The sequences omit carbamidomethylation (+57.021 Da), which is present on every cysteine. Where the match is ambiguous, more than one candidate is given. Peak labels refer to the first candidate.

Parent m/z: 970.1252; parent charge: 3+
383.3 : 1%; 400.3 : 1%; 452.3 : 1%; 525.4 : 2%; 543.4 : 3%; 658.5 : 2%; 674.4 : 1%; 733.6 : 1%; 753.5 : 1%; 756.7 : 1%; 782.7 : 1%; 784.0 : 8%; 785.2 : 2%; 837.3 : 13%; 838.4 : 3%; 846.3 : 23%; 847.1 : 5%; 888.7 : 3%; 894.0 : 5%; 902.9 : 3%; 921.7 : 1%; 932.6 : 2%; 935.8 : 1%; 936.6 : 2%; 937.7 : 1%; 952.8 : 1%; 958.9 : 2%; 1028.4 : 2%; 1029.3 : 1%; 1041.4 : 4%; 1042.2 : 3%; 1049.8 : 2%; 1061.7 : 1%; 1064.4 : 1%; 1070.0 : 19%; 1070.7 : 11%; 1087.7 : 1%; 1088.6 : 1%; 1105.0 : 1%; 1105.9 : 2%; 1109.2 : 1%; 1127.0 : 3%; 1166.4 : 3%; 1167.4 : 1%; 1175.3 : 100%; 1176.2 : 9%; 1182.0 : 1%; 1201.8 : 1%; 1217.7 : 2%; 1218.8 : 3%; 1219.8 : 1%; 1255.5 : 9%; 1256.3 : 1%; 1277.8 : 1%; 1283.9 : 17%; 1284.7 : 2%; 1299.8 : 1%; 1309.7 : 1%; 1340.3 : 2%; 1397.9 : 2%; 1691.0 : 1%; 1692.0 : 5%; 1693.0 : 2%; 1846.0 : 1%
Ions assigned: 846.3 is y13²⁺ | 1070.0 is y17²⁺ | 1041.4 is y16²⁺ | 1218.8 is b11 | 543.4 is b5-H2O | 902.9 is y14²⁺ | 1219.8 is b11+i
Suggested sequence: ETIGCPIGNYIPEWNDLVYHQDFK
Est. probability: 90%
Monoisotopic mass: 2907.3538 Da; Mass error: -0.0 ppm; Share of listed intensity explained: 18%; Backbone bonds with an ion: 4 of 23; Protein match: Glutamate synthase, small subunit (gltD, A0A0H3K6D0); Residues: 63-86; Organism: Staphylococcus aureus; Measured neutral mass: 2907.354 Da; Residues whose order the peaks leave open: E1-I7, N9-Y10, P12-K24

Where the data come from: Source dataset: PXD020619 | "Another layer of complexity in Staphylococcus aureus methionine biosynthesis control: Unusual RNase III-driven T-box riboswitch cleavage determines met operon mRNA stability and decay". The biological material was derived from Staphylococcus aureus subsp. aureus str. Newman. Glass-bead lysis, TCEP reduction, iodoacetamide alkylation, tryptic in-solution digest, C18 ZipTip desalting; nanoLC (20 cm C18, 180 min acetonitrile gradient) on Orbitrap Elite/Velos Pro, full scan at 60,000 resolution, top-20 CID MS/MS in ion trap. The protein sample was treated with trypsin for digestion. Peptides were fragmented with CID. Fragment masses are of low resolution, good to about 0.5 m/z.